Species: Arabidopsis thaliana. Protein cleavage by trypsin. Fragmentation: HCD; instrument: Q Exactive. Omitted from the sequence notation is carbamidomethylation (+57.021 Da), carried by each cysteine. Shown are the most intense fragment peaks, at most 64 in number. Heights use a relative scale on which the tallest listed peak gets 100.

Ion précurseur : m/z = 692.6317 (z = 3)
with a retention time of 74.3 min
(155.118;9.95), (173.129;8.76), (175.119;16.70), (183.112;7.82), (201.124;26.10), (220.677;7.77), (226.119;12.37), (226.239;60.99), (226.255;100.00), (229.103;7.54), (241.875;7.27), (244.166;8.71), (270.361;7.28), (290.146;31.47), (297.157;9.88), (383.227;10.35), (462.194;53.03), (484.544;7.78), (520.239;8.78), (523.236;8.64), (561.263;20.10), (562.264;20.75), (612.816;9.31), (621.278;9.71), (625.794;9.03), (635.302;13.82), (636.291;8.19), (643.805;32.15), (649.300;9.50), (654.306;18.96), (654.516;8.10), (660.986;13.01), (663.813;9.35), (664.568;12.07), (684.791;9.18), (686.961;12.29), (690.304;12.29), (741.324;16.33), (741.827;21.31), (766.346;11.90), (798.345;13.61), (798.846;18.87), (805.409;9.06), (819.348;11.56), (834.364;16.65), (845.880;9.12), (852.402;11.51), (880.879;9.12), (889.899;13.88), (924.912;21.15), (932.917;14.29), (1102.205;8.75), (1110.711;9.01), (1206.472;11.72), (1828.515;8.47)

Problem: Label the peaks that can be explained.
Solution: 175.12: y1 +R | 290.15: y2 +D | 462.19: y4 +GD | 561.26: y5 +V | 690.30: y6 +E | 819.35: y7 +E | 1206.47: y10 +EEE | 741.32: y12^2+ +FK | 798.35: y13^2+ +N | 201.12: b2 +LS | 845.88: y14-H2O^2+ | 932.92: y16-H3PO4^2+ | 183.11: b2-H2O | 383.23: b4-H3PO4 | 852.40: b7-H2O | 684.79: b11-H2O^2+ | 798.85: b13-H2O^2+ | 173.13: a2 | 686.96: prec-NH3^3+ | 741.83: y12^2+ 13C

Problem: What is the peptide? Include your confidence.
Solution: LSS(ph)LNFKEEEEEVGDDR
Probability correct: 0.85
Alternatives: LS(ph)SLNFKEEEEEVGDDR - 0.15

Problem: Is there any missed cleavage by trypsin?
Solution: No cut occurred after K7, so the count is 1.

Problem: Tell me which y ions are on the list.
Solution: y1, y2, y4, y5, y6, y7, y10, y12 and y13.